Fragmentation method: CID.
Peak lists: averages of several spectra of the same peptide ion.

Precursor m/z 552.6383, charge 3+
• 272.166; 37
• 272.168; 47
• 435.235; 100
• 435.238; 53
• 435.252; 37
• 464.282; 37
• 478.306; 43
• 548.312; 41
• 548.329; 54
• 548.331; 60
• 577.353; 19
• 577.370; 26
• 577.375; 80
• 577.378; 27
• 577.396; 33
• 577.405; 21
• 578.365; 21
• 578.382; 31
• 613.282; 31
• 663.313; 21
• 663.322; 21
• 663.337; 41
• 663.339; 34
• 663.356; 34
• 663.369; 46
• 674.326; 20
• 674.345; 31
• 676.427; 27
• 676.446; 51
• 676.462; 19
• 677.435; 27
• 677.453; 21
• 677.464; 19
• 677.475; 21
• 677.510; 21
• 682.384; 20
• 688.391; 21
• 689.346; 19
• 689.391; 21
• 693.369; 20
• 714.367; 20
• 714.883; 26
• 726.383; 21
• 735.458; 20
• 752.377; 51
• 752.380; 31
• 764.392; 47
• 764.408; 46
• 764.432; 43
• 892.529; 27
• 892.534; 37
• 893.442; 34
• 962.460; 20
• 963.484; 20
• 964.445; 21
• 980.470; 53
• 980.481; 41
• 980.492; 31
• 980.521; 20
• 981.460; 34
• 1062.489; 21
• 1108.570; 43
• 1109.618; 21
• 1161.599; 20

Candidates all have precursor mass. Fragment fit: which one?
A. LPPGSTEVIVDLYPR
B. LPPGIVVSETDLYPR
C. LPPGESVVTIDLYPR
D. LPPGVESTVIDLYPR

LPPGIVVSETDLYPR, option B. How many b and y ions does each candidate match? 5 for A, 12 for B, 5 for C and 6 for D.

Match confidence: 0.99
What each peak is:
272.168  y2
435.235  y3
464.282  PPGIV internal
478.306  b5
548.312  y4
577.370  b6
663.339  y5
676.446  b7
677.453  b7 M+1
714.367  y13-H2O^2
714.883  y13-NH3^2
764.392  y6
892.529  b9
893.442  y7
962.460  y8-H2O
980.470  y8
1062.489  y9-NH3
1108.570  b11
1161.599  y10-NH3